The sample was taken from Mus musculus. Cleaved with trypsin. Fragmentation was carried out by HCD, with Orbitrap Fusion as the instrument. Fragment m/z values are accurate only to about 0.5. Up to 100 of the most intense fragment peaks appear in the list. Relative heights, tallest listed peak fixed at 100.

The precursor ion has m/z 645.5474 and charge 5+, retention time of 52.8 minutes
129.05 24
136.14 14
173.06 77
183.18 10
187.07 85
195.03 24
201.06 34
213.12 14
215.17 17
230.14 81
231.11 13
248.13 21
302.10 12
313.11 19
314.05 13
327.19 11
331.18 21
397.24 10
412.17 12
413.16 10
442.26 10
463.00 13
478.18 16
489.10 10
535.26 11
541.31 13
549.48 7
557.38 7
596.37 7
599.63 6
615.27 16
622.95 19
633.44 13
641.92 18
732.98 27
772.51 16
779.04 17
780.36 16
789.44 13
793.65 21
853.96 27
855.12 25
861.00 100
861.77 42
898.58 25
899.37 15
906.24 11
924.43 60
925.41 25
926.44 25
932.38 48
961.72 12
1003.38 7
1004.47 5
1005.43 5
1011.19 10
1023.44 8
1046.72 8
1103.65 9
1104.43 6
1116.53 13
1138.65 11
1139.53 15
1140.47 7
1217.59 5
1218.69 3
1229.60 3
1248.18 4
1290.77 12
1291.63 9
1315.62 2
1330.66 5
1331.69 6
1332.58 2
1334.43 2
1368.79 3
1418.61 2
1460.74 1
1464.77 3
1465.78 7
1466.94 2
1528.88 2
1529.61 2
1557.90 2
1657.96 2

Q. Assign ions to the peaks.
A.
m/z 248.13: y2
m/z 478.18: y4
m/z 615.27: y5
m/z 924.43: y8
m/z 463.00: y8(2+)
m/z 1023.44: y9
m/z 1138.65: y10
m/z 1464.77: y13
m/z 732.98: y13(2+)
m/z 789.44: y14(2+)
m/z 853.96: y15(2+)
m/z 961.72: y17(2+)
m/z 1011.19: y18(2+)
m/z 1046.72: y19(2+)
m/z 1103.65: y20(2+)
m/z 1139.53: y21(2+)
m/z 1290.77: y24(2+)
m/z 861.00: y24(3+)
m/z 898.58: y25(3+)
m/z 932.38: y26(3+)
m/z 230.14: b2
m/z 331.18: b3
m/z 129.05: y1-H2O
m/z 213.12: b2-NH3
m/z 313.11: b3-H2O
m/z 412.17: b4-H2O
m/z 641.92: precursor-H2O(5+)
m/z 925.41: y8+i

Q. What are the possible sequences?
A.
  TQTVTISDTANAVKSEIPTKDVPIVHTETK (99%)